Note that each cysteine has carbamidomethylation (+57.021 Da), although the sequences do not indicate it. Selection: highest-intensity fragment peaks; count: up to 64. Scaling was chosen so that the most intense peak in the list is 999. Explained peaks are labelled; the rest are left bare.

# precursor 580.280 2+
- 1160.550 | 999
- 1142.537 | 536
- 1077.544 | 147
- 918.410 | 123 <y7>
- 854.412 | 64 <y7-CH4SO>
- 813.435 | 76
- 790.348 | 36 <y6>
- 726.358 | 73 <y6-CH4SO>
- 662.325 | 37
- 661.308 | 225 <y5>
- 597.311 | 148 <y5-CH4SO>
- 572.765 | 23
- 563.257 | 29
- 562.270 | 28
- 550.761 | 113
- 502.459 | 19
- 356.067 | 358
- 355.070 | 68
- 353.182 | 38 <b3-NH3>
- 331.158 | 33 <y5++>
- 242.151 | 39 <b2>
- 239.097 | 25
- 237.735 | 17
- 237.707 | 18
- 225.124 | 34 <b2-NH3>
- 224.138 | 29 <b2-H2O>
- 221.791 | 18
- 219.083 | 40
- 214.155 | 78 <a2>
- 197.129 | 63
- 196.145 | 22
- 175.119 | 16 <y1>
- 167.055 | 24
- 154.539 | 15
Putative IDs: {"QLQEPM(ox)QNR": 0.99}
Mods: oxidation on M6; Bonds covered: 4 of 8; Measured neutral mass: 1158.545 Da

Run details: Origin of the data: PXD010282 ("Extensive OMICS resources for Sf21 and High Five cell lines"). Species in the dataset: Spodoptera frugiperda and Trichoplusia ni. Sample details: strain: High Five; material: cells; extract: tryptic peptides, high pH reversed-phase prefractionated; method: MaxQuant Andromeda peak list, HCD FTMS. Proteolysis: trypsin. The software merged each recognised isotope cluster into one peak at charge 1.